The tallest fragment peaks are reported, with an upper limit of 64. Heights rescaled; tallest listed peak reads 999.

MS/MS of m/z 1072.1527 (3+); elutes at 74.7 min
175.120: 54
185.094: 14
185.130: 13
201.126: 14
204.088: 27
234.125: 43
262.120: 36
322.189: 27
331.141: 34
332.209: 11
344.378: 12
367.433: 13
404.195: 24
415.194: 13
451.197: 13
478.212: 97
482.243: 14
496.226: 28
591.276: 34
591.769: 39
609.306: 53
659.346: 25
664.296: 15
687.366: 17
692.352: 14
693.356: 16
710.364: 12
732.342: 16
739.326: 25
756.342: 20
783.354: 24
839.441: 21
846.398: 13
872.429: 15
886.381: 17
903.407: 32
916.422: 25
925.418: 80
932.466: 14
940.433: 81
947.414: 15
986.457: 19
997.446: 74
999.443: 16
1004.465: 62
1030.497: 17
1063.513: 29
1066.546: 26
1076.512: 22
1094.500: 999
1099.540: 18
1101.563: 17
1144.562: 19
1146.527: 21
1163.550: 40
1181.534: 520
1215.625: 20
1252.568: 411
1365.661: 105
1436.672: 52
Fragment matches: 175.12 is y_1+, 185.09 is int SP, 185.13 is int AL, 234.13 is a_2+, 262.12 is b_2+, 322.19 is y_2+, 331.14 is b_3-H2O+, 478.21 is b_4-H2O+, 496.23 is b_4+, 591.28 is y_10++, 609.31 is b_5+, 693.36 is y_5+, 756.34 is b_6+, 903.41 is b_7+, 940.43 is y_7+, 986.46 is b_8-H2O+, 997.45 is y_8+, 1004.47 is b_8+, 1094.50 is y_9+, 1181.53 is y_10+, 1252.57 is y_11+, 1365.66 is y_12+
Best hit: [Carbamidomethyl]-GFSFIM[Oxidation]FTSAGSEGTGQALASPGSC[Carbamidomethyl]LEEFR (likely, 65%)
Observed mass: 3213.436 Da

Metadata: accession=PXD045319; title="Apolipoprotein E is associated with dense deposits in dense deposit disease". This one is from Homo sapiens. Recorded for this sample: material: laser-microdissected glomeruli (FFPE kidney biopsy); clinical group: C3 glomerulonephritis. The digesting enzyme was trypsin.